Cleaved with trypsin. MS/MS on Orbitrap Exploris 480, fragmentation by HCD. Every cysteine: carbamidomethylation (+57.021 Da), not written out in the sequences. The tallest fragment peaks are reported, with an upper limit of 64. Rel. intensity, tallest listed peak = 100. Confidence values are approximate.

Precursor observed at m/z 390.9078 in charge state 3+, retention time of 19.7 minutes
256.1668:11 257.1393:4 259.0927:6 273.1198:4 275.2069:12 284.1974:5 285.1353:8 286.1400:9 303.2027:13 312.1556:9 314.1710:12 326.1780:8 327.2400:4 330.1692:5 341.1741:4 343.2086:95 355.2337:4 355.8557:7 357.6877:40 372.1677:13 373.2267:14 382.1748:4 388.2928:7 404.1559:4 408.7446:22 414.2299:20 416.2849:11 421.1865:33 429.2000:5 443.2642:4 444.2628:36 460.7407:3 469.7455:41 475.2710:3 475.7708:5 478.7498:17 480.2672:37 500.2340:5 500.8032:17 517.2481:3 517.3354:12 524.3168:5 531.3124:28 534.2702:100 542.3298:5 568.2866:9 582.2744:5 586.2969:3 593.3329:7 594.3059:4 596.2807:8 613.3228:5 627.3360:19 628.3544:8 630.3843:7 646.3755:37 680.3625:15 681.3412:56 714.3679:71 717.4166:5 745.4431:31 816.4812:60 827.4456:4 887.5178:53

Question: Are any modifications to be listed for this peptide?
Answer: No reportable modification.

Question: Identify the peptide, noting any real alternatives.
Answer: {"AVIAAVEELKK": "99%"}

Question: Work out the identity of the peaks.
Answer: 256.17 is IAA internal, 275.21 is y2, 284.20 is b3, 327.24 is a4, 355.23 is b4, 373.23 is y6++, 388.29 is y3, 408.74 is y7++, 429.20 is AVEE internal, 444.26 is y8++, 500.80 is y9++, 517.34 is y4, 646.38 is y5, 745.44 is y6, 816.48 is y7, 887.52 is y8
Probably mixed in: VKGGLSVDIGVK (3+, m/z 391.24): 303.20 is y3, 416.28 is y4, 531.31 is y5, 542.33 is b6, 630.38 is y6, 717.42 is y7